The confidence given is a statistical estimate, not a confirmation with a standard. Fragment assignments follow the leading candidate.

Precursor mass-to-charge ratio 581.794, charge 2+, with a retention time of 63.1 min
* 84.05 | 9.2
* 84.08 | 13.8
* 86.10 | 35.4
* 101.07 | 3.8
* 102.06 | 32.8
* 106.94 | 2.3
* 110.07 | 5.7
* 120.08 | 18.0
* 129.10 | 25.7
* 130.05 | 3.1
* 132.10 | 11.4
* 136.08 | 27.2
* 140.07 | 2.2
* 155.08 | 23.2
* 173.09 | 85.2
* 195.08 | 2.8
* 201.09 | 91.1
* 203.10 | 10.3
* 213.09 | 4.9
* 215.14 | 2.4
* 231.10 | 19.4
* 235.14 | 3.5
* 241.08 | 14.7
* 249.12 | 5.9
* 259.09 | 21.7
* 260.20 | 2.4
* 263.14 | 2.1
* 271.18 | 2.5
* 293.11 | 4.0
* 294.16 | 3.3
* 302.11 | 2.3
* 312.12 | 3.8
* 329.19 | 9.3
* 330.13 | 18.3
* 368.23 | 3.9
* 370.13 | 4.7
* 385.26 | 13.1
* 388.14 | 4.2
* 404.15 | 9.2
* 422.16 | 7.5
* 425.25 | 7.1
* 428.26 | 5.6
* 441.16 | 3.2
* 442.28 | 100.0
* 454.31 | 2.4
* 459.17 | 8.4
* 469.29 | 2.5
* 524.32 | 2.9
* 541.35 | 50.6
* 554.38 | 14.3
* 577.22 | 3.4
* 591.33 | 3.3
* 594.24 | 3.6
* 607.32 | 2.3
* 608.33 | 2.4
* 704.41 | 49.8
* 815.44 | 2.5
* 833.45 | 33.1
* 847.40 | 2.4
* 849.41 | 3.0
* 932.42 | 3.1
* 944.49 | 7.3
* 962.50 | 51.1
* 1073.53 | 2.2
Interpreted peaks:
132.10: y1
385.26: y3
442.28: y4
541.35: y5
271.18: y5 2+
704.41: y6
833.45: y7
962.50: y8
201.09: b2
330.13: b3
459.17: b4
368.23: y3-NH3
425.25: y4-NH3
524.32: y5-NH3
815.44: y7-H2O
944.49: y8-H2O
1073.53: y9-H2O
312.12: b3-H2O
441.16: b4-H2O
173.09: a2
155.08: int GP
231.10: int EE-CO
235.14: int YV-CO
241.08: int EE-H2O
259.09: int EE
263.14: int YV
293.11: int EY
370.13: int EEE-H2O
388.14: int EEE
404.15: int EEY-H2O
422.16: int EEY
84.05: immonium E-H2O
86.10: immonium L/I
102.06: immonium E
136.08: immonium Y
Candidate sequences:
* AEEEYVGPRL, 99%
Modifications: none; Formula: C51H79N13O18; Share of listed intensity explained: 82%; Backbone bonds with an ion: 7 of 9; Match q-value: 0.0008; From protein: Bystin (BYSL, Q13895); Order not shown by the fragments: A1-E2, P8-R9

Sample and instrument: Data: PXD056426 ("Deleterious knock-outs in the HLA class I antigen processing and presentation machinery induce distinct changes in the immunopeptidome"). Species: Homo sapiens. HLA-I complexes immunoprecipitated with cross-linked W6/32 antibody from 10^8 cells, C18 desalting, iRT spike-in; Easy-nLC 1200 with 450 mm C18 column, 120 min gradient, Q Exactive HF-X, DDA Top20 and DIA. Recorded for this sample: strain: HAP1; material: cultured cells; extract: HLA class I immunopeptides (W6/32 immunoprecipitation). No protease digestion was performed before the peptides were measured. MS2 fragmentation method: HCD.